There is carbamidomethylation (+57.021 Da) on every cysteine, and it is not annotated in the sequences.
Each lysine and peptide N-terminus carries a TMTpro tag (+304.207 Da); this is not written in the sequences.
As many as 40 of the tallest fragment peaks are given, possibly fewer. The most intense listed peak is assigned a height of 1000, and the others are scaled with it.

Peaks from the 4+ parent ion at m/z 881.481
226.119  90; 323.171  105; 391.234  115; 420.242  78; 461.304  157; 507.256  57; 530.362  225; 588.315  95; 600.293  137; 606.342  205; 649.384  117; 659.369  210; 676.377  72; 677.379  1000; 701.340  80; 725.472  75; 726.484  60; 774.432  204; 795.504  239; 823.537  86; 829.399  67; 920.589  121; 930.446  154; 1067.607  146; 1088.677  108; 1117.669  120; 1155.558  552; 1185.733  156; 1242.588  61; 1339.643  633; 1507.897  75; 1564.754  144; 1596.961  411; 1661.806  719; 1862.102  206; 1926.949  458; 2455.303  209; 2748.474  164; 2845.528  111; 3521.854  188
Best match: DVSAPPPVPKPPAPPQPSPQTQTPCPAR (high, 99%)
PTMs: only the fixed ones
Calculated mass: 3521.8950 Da
Backbone bonds with an ion: 15 of 27
Neutral mass: 3521.895 Da
Order not shown by the fragments: V2-S3, P6-V8, P9-K10, P11-A13, P15-Q16, P19-Q20, P24-R28
Marked peaks:
226.119  90 int. PQ; 323.171  105 int. PPQ; 391.234  115 int. PPPV; 420.242  78 b(1); 461.304  157 ?; 507.256  57 int. PPQPS; 530.362  225 int. PK; 588.315  95 int. PPAPPQ; 600.293  137 y(5); 606.342  205 b(3); 649.384  117 a(4); 659.369  210 b(4)-H2O; 676.377  72 ?; 677.379  1000 b(4); 701.340  80 y(6); 725.472  75 ?; 726.484  60 int. PVPK; 774.432  204 b(5); 795.504  239 int. PKPPA; 823.537  86 int. PPVPK; 829.399  67 y(7); 920.589  121 int. PPPVPK; 930.446  154 y(8); 1067.607  146 b(8); 1088.677  108 ?; 1117.669  120 ?; 1155.558  552 y(10); 1185.733  156 ?; 1242.588  61 y(11); 1339.643  633 y(12); 1507.897  75 ?; 1564.754  144 y(14); 1596.961  411 b(10); 1661.806  719 y(15); 1862.102  206 b(13); 1926.949  458 y(18); 2455.303  209 ?; 2748.474  164 ?; 2845.528  111 ?; 3521.854  188 ?

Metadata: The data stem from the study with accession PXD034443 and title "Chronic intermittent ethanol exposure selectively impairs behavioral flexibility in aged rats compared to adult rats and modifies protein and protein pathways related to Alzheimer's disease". Sampled organism(s): Rattus norvegicus. Experimental condition: material: hippocampus; time: young adult (8 weeks old at start); tmt mix: ethanol gavage and water gavage rats; fraction: 6. The peptides result from digestion with trypsin. Run on Q Exactive HF.